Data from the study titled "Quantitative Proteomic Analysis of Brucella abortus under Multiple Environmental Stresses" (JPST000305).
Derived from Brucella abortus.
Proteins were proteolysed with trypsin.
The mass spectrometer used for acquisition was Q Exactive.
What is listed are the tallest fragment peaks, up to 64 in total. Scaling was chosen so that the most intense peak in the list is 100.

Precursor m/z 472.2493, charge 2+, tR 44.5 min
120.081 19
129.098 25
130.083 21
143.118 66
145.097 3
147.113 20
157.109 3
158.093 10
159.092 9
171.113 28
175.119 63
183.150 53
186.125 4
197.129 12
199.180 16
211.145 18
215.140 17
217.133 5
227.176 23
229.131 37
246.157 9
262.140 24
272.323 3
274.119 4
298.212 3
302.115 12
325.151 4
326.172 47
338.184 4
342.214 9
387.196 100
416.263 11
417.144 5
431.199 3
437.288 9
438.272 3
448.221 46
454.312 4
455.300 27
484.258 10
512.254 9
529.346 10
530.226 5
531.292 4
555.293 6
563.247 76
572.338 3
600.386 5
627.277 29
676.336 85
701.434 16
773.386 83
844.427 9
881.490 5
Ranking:
#1 VAPLDWDK [0.99]
Modifications: none
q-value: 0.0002
Stretches of unproven order: none
What each peak is: a2 at 143.118, y1 at 147.113, immonium W at 159.092, b2 at 171.113, internal PL-CO at 183.150, internal PL at 211.145, y2 at 262.140, internal DW-CO at 274.119, internal DW at 302.115, internal PLD at 326.172, y6²⁺ at 387.196, internal DWD at 417.144, y3 at 448.221, internal PLDW at 512.254, internal LDWD at 530.226, y4 at 563.247, internal PLDWD at 627.277, y5 at 676.336, y6 at 773.386, y7 at 844.427